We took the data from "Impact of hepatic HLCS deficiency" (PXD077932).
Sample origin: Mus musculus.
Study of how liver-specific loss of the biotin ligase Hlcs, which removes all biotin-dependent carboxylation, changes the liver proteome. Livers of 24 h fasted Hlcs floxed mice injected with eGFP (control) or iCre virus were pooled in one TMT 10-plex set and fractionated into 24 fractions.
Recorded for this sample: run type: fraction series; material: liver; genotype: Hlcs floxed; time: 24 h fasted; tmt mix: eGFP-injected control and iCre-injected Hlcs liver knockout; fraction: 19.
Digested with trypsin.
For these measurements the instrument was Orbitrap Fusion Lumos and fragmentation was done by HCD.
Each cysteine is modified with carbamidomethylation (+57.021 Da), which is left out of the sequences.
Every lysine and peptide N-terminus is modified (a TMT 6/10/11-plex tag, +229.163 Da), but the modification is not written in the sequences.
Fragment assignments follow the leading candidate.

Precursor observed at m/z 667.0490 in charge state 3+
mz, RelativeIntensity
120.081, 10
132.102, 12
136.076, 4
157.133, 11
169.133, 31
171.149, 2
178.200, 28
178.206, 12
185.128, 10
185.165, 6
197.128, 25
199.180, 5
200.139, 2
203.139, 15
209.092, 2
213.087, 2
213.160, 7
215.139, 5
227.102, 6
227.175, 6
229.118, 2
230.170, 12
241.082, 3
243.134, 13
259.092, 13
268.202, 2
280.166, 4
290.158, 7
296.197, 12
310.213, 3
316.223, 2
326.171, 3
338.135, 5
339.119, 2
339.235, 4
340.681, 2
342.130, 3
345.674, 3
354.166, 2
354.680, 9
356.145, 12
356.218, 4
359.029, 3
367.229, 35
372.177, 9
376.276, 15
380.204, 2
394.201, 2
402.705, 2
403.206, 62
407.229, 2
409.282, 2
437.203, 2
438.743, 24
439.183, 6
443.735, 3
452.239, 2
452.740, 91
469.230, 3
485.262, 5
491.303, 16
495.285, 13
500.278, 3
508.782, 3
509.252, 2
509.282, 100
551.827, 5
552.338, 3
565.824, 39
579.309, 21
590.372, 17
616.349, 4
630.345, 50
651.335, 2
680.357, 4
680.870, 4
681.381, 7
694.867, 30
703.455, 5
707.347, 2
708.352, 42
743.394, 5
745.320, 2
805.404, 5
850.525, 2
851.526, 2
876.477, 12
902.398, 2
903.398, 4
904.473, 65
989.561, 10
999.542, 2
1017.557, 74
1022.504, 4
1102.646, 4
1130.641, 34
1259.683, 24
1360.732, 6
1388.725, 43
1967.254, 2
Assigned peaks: 132.102 y1, 203.139 y2, 316.223 y3, 367.229 b1, 579.309 b3, 290.158 b3(2+), 708.352 b4, 354.680 b4(2+), 805.404 b5, 403.206 b5(2+), 904.473 b6, 452.740 b6(2+), 1017.557 b7, 509.282 b7(2+), 1130.641 b8, 565.824 b8(2+), 1259.683 b9, 630.345 b9(2+), 1388.725 b10, 694.867 b10(2+), 743.394 b11(2+), 185.128 y2-H2O, 345.674 b4-H2O(2+), 394.201 b5-H2O(2+), 443.735 b6-H2O(2+), 999.542 b7-H2O, 500.278 b7-H2O(2+), 339.235 a1, 680.357 a4, 876.477 a6, 989.561 a7, 1102.646 a8, 1360.732 a10, 169.133 int. PV-CO, 185.165 int. VL-CO, 197.128 int. PV, 199.180 int. LL-CO, 209.092 int. EP-H2O, 213.087 int. PD, 213.160 int. VL, 215.139 int. LE-CO, 227.102 int. EP, 227.175 int. LL, 241.082 int. EE-H2O, 243.134 int. LE, 259.092 int. EE, 296.197 int. PVV, 310.213 int. PVL, 326.171 int. EPV, 338.135 int. EEP-H2O, 342.130 int. PDE, 354.166 int. LEE-H2O, 356.145 int. EEP, 356.218 int. LLE, 372.177 int. LEE, 409.282 int. PVVL, 439.183 int. PDEP, 469.230 int. LEEP, 485.262 int. LLEE, 552.338 int. PVLLE, 651.335 int. PDEPVL, 681.381 int. PVLLEE, 230.170 whole tag
Rank 1: HPDEPVLLEEPVVLAL (confident)
Elemental formula: C90[13C]4H152N19[15N]O27; Monoisotopic mass: 1998.1240 Da; Error: +0.6 ppm; Explained intensity: 83%; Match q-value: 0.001; Source protein: Aldo-keto reductase family 1 member A1 (Akr1a1, Q9JII6); Measured neutral mass: 1998.125 Da; Order not fixed by the main ion series: P2-D3